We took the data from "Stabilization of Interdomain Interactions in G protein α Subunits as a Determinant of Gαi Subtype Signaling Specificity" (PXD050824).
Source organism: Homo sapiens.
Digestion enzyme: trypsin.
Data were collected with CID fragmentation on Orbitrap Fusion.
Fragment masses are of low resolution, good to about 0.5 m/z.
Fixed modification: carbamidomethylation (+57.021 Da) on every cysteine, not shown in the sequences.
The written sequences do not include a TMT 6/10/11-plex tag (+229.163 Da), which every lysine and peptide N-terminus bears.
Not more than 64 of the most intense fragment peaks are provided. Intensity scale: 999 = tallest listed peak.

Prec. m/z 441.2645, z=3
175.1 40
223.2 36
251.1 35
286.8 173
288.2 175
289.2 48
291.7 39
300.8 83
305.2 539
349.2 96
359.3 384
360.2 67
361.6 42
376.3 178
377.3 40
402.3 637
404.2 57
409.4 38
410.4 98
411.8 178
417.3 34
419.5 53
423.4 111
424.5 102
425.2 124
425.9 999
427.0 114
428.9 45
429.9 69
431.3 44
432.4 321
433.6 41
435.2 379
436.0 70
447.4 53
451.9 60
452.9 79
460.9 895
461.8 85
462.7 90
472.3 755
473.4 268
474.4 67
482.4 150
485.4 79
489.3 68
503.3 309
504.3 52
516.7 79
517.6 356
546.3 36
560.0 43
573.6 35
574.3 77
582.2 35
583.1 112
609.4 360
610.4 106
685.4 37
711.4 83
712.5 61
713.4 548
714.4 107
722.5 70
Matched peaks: 175.1 (y(1)); 288.2 (y(2)); 300.8 (b(4)(2+)); 305.2 (y(5)(2+)); 359.3 (y(3)); 360.2 (y(3) isotope); 402.3 (b(2)); 410.4 (y(7)(2+)); 425.9 (b(6)(2+)); 460.9 (y(8)(2+)); 472.3 (y(4)); 473.4 (y(4) isotope); 482.4 (b(7)(2+)); 503.3 (b(3)); 504.3 (b(3) isotope); 609.4 (y(5)); 610.4 (y(5) isotope); 713.4 (b(5)); 714.4 (b(5) isotope); 722.5 (y(6))
First choice: GDTPLHIAIR
How sure: 0.99
Formula: C56[13C]4H101N16[15N]O16
Calculated monoisotopic mass: 1320.7717 Da
Intensity explained: 62%
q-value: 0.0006
Observed mass: 1320.772 Da